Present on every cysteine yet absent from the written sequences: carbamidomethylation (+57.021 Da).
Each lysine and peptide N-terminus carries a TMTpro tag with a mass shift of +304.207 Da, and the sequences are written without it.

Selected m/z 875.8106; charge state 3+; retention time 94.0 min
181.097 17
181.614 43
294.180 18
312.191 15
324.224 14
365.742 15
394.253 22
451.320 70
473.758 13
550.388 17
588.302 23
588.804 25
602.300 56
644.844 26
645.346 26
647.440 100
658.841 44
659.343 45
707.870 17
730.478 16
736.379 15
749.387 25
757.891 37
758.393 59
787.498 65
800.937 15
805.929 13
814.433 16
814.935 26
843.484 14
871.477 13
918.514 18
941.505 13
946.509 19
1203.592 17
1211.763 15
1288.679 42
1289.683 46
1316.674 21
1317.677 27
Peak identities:
* 451.320 = y1 +K
* 550.388 = y2 +V
* 647.440 = y3 +P
* 324.224 = y3^2+
* 736.379 = b3 +DRC
* 946.509 = b5 +PL
* 473.758 = b5^2+
* 1203.592 = b7 +PC
* 602.300 = b7^2+
* 1316.674 = b8 +I
* 658.841 = b8^2+
* 757.891 = b10^2+ +PT
* 814.433 = b11^2+ +L
* 730.478 = y4-H3PO4
* 365.742 = y4-H3PO4^2+
* 787.498 = y5-H3PO4
* 394.253 = y5-H3PO4^2+
* 1211.763 = y9-H3PO4
* 918.514 = a5
* 1288.679 = a8
* 294.180 = int IPT-H2O
* 312.191 = int IPT
* 659.343 = b8^2+ isotope
* 758.393 = b10^2+ isotope
* 814.935 = b11^2+ isotope
* 1289.683 = a8 isotope
* 1317.677 = b8 isotope
Proposed sequence: DRCPLPCIPTLIGT[Phospho]PVK (confident, 99%)
PTMs: phosphorylation on T14; Molecular formula: C101[13C]14H196N25[15N]4O33PS2; Precursor error: +0.7 ppm; Intensity explained: 76%; Taxon: Homo sapiens; Neutral mass: 2624.410 Da; Order not fixed by the main ion series: D1-C3, P4-L5, P6-C7, P9-T10, I12-T14

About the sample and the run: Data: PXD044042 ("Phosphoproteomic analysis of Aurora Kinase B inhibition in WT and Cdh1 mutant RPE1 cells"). The sample was taken from Homo sapiens. The sample: strain: RPE1; material: cells; tmt mix: wild type and Cdh1 mutant, barasertib and untreated. Protein cleavage by trypsin. Data were collected with HCD fragmentation on Orbitrap Eclipse.